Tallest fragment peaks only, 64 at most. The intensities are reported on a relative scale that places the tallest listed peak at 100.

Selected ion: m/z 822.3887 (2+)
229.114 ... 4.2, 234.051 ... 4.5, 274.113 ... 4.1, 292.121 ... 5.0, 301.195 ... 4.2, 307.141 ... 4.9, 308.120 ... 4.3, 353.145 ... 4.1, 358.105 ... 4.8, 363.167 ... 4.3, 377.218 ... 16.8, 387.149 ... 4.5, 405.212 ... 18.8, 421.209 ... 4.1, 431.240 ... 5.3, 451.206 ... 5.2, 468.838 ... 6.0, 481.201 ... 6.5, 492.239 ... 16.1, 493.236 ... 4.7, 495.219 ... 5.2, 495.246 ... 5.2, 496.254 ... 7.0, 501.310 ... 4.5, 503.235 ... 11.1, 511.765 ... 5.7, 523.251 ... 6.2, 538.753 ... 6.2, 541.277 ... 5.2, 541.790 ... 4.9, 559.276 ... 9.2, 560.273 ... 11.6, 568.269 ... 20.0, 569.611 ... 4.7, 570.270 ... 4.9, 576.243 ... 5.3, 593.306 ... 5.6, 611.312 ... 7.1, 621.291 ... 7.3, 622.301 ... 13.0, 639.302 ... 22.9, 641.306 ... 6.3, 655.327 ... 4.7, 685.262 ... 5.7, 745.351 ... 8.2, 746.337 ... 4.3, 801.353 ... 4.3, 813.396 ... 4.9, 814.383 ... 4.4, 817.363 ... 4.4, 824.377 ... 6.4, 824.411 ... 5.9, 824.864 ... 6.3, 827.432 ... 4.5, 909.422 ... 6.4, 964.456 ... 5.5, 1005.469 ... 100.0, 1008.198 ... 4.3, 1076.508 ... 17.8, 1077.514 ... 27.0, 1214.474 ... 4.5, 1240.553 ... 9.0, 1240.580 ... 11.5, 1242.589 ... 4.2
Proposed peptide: FSGLYAPYWEPSAR
Confidence: 80%
Annotation: y8+ at 1005.469 | b6+ at 639.302 | b5+ at 568.269 | b4+ at 405.212 | y9+ at 1076.508 | y8++ at 503.235 | y5+ at 559.276 | y6+ at 745.351 | b6-H2O+ at 621.291 | a6+ at 611.312 | y9++ at 538.753 | int. YAPY at 495.219 | b3+ at 292.121 | b3-H2O+ at 274.113

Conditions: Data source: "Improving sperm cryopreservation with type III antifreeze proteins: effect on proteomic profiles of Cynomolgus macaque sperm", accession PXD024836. Experimental condition: organism: Macaca fascicularis; material: sperm. Enzymatic digestion was performed using trypsin. Acquired on timsTOF Pro.